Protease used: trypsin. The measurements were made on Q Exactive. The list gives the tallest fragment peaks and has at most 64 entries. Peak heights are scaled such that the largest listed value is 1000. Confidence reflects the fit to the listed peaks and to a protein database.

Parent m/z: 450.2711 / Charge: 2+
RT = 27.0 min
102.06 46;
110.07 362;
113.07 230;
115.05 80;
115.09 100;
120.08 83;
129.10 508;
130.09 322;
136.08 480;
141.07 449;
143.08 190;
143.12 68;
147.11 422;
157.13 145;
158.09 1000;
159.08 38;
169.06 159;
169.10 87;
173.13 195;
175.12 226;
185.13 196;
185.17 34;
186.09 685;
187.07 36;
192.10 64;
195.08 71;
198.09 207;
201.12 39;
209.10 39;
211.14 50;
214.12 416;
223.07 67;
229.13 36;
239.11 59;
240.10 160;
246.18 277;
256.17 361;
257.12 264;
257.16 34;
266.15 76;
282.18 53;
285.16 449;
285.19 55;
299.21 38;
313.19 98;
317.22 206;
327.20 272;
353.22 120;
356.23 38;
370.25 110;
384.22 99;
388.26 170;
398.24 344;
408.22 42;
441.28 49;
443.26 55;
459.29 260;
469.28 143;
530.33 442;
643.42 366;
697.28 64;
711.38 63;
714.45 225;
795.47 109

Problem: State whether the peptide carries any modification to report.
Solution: Nope.

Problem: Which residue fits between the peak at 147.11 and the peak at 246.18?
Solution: The two peaks differ by 99.07; this matches valine (V), residue mass 99.07.

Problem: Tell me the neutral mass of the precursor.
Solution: Subtract 1.00728 from the m/z and multiply the result by 2: 898.528 Da.

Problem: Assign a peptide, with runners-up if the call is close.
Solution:
1. NAALAAAAVK (near certain, 99%)

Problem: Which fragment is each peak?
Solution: y1 147.11, y2 246.18, y3 317.22, y4 388.26, y5 459.29, y6 530.33, y7 643.42, y8 714.45, b2 186.09, b3 257.12, y1-H2O 129.10, y1-NH3 130.09, y3-H2O 299.21, y4-H2O 370.25, b2-NH3 169.06, b3-H2O 239.11, b3-NH3 240.10, a2 158.09, a3 229.13, int(AA-CO) 115.09, int(AA) 143.08, int(AL-CO) 157.13, int(AL) 185.13, int(AAA) 214.12, int(AAL) 256.17, int(AAAA) 285.16, int(AAAV) 313.19, int(AALA) 327.20